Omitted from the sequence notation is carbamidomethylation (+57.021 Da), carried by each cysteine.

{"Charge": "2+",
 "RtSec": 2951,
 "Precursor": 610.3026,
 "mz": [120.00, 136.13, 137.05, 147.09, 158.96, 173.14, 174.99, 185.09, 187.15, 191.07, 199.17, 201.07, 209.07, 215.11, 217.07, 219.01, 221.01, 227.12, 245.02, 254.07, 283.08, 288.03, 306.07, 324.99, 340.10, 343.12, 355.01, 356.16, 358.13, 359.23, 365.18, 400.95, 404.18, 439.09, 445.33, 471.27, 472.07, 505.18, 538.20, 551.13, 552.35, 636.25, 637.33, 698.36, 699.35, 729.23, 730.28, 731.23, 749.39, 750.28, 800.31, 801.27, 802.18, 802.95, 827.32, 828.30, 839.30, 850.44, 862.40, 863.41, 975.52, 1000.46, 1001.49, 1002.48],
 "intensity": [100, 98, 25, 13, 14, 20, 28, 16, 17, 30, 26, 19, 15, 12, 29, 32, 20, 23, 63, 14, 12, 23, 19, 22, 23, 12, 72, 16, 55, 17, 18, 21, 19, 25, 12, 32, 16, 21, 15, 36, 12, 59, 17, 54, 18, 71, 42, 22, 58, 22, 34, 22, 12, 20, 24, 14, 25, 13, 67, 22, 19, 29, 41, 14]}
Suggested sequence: DEILLMENSR, probability 99%
Formula: C50H86N14O19S
Matched intensity: 30%
Bond coverage: 6 of 9
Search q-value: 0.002
Measured neutral mass: 1218.591 Da
Residues the ladder does not order: D1-E2, E7-S9
Peak annotations: y_1 (174.99), y_4 (505.18), y_5 (636.25), y_6 (749.39), y_7 (862.40), y_8 (975.52), b_2 (245.02), b_3 (358.13), b_4 (471.27), b_2-H2O (227.12), b_3-H2O (340.10), a_2 (217.07), b_3 13C (359.23), y_5 13C (637.33), y_6 13C (750.28), y_7 13C (863.41)

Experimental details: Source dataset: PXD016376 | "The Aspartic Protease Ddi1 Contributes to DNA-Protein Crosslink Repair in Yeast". Sample origin: Saccharomyces cerevisiae. Conditions of this sample: material: chromatin fraction. The protease used was trypsin. Recorded with HCD fragmentation (instrument: Orbitrap Fusion). Low-resolution MS/MS; allow 0.5 m/z on fragment masses.